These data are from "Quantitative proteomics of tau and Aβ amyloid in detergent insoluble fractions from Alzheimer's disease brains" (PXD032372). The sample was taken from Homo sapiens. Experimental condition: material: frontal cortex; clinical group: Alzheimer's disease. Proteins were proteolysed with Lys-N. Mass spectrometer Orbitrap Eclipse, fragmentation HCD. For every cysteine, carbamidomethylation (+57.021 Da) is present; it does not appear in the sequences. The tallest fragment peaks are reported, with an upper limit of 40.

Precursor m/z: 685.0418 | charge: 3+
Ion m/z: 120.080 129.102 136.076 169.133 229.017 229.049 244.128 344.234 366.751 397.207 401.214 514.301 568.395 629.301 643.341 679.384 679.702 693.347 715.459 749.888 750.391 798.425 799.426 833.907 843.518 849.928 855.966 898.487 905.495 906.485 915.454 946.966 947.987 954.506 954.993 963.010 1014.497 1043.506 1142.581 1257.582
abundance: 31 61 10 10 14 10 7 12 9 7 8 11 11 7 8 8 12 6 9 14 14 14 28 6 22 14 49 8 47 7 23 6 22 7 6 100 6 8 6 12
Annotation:
* 401.214 = y_3 +PRE
* 514.301 = y_4 +L
* 643.341 = y_5 +E
* 915.454 = y_8 +GSQ
* 1043.506 = y_9 +Q
* 749.888 = y_12^2 +RWL
* 799.426 = y_13^2 +V
* 855.966 = y_14^2 +L
* 905.495 = y_15^2 +V
* 963.010 = y_16^2 +D
* 244.128 = b_2 +KD
* 954.506 = y_16-17^2
* 750.391 = y_12^2 iso1
Ranked matches:
1. KDVLVRWLQGSQELPRE - very strong
PTMs: none
Molecular formula: C91H149N27O27
Error: -3.9 ppm
Measured neutral mass: 2052.104 Da
Stretches of unproven order: R6-L8, G10-Q12, P15-E17
Probable co-eluting peptide: KRALVFQPVAELKDQTDFEHRIP, 4+, precursor 685.12. Ions: b_5 568.395, b_6 715.459, y_6 798.425, b_7 843.518, y_8 1014.497, y_10 1257.582